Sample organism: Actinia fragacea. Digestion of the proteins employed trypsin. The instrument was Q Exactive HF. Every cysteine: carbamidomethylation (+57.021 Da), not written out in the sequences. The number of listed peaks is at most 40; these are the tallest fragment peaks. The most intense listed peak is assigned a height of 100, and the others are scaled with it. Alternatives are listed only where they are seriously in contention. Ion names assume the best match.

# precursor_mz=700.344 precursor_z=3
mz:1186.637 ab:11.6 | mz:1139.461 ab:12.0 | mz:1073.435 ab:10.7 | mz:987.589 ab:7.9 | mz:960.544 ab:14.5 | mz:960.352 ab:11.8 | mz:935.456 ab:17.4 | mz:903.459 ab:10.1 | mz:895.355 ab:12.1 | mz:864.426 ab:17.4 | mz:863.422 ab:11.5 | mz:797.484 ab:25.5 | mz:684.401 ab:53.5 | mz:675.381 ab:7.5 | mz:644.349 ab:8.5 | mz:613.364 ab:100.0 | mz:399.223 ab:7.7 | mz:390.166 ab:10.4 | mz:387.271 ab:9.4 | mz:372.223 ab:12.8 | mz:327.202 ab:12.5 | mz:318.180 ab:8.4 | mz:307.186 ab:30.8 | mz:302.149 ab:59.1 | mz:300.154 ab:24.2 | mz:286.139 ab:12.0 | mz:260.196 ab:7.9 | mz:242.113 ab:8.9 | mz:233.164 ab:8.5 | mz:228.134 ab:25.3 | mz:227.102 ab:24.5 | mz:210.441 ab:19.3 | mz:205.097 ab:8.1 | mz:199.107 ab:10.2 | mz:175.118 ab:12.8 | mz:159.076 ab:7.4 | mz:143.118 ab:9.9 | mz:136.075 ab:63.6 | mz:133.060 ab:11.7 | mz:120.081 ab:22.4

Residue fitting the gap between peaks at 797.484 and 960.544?
The gap amounts to 163.060; the matching residue is tyrosine (Y) at residue mass 163.063.

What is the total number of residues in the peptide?
It has 19 residues.

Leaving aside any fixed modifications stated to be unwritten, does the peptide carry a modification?
The answer is no.

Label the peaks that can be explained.
175.118 -> y1 +R | 387.271 -> y3 +VL | 613.364 -> y5 +PE | 307.186 -> y5²⁺ | 684.401 -> y6 +A | 797.484 -> y7 +L | 960.544 -> y8 +Y | 1186.637 -> y10 +PE | 644.349 -> y11²⁺ +T | 159.076 -> b2 +GT | 1139.461 -> b11 | 242.113 -> b3-H2O | 895.355 -> b9-H2O | 199.107 -> internal-TP | 227.102 -> internal-PE | 390.166 -> internal-PEY | 120.081 -> Imm-F | 136.075 -> Imm-Y

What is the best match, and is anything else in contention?
GTTSTFCGTPEYLAPEVLR, 0.99

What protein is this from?
Serine/threonine-protein kinase Sgk1-like isoform X1 (LOC116294059, A0A6P8HQR3, Actinia tenebrosa), residues 314 to 332.